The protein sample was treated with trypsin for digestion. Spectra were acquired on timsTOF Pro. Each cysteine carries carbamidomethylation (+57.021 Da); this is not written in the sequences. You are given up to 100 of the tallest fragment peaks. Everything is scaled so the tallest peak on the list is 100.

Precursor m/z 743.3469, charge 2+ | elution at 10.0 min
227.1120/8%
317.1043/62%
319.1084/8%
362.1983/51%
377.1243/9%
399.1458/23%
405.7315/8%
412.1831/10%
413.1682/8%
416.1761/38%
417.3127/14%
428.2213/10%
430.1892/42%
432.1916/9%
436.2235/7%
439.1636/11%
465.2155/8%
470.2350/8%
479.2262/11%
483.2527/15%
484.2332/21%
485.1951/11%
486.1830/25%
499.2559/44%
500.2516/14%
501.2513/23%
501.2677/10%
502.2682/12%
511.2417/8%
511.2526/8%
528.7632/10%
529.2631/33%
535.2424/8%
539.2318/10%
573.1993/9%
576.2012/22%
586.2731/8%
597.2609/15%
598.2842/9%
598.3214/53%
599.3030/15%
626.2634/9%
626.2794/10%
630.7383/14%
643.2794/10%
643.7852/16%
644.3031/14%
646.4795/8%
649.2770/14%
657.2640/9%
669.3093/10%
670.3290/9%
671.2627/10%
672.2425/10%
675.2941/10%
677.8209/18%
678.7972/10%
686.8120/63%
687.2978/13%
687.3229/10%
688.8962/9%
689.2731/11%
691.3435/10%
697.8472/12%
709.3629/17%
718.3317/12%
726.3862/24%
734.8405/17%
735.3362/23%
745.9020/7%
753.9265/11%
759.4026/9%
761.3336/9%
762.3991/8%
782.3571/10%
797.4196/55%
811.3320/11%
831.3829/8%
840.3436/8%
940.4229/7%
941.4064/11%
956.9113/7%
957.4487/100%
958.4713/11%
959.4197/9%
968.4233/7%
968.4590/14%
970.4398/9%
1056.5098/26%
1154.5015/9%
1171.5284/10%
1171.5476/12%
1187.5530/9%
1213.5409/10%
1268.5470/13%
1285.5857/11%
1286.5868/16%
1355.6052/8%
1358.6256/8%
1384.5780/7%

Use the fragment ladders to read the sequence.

The uncharged mass of the precursor at m/z 743.3469 (2+) is 1484.679 Da.

y ladder, starting at 19.018 for water plus a proton, read from the C-terminus:
y? 362.1983: +343.1805 = residues left unassigned
y? 499.2559: +137.0576 = H
y? 598.3214: +99.0655 = V
y? 726.3862: +128.0648 = Q
y? 797.4196: +71.0334 = A
y? 957.4487: +160.0291 = C(+57.02)
y? 1056.5098: +99.0611 = V
y? 1171.5476: +115.0378 = D
y? 1285.5857: +114.0381 = N
Difference between MH+ and the last y ion: 200.10 = a gap, perhaps L/I + S, or T + V

b series | from N-terminus | start H+ (1.007):
b? 430.1892: +429.1819 = residues left unassigned
b? 529.2631: +99.0739 = V

Putting the steps together: [200.10]NDVCAQVH[343.1805]. This is not a full sequence.

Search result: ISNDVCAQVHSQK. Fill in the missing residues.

IS weighs 200.116, for the gap of 200.10.
SQK weighs 343.186, for the gap of 343.1805.
The whole peptide comes to 1484.704 Da, against 1484.679 measured.

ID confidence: almost certain
Fragment assignments:
317.1043: internal SND
362.1983: y3
412.1831: b4-H2O
413.1682: b4-NH3
416.1761: internal SNDV
430.1892: b4
436.2235: internal AQVH
479.2262: y8²⁺
499.2559: y4
511.2526: b5-H2O
528.7632: y9²⁺
529.2631: b5
586.2731: y10²⁺
597.2609: b11-H2O²⁺
598.3214: y5
671.2627: b6-H2O
677.8209: y12-H2O²⁺
686.8120: y12²⁺
689.2731: b6
709.3629: y6-NH3
726.3862: y6
734.8405: p-NH3²⁺
735.3362: p-NH3²⁺ M+1
797.4196: y7
940.4229: y8-NH3
957.4487: y8
970.4398: b9-NH3
1056.5098: y9
1154.5015: y10-NH3
1171.5476: y10
1268.5470: y11-NH3
1285.5857: y11
1286.5868: y11 M+1
1355.6052: y12-NH3